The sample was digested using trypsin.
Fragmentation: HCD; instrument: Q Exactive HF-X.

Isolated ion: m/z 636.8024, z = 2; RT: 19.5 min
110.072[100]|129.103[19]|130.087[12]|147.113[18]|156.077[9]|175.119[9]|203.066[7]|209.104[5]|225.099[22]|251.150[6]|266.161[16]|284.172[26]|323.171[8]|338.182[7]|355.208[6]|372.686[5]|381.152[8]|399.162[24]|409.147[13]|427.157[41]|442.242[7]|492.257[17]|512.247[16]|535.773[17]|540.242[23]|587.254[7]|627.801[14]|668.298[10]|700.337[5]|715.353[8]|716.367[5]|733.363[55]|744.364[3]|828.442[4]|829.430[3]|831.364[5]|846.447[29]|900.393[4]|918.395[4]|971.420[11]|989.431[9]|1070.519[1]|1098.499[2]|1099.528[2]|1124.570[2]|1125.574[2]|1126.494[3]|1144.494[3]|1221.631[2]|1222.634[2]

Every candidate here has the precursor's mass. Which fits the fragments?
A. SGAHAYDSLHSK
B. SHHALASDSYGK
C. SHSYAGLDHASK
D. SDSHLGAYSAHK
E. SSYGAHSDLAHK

Answer: D, SDSHLGAYSAHK. Match counts for b and y ions: 3 for A, 3 for B, 5 for C, 16 for D and 6 for E.

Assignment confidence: firm
Annotated peaks: {"imm H": 110.072, "y7": 733.363, "b4": 427.157, "y8": 846.447, "y2": 284.172, "a4": 399.162, "b5": 540.242, "internal SH": 225.099, "y1-H2O": 129.103, "y1": 147.113, "y10++": 535.773, "y9++": 492.257, "a5": 512.247, "y2-H2O": 266.161, "parent-H2O++": 627.801, "b4-H2O": 409.147, "y1-NH3": 130.087, "b10-H2O": 971.420, "b7": 668.298, "b10": 989.431, "y7-H2O": 715.353, "y3-NH3": 338.182, "y4": 442.242, "b2": 203.066, "internal HL": 251.150, "y3": 355.208, "b8": 831.364, "internal AH": 209.104, "y8-H2O": 828.442, "b9": 918.395, "b9-H2O": 900.393, "b11": 1126.494, "a11": 1098.499}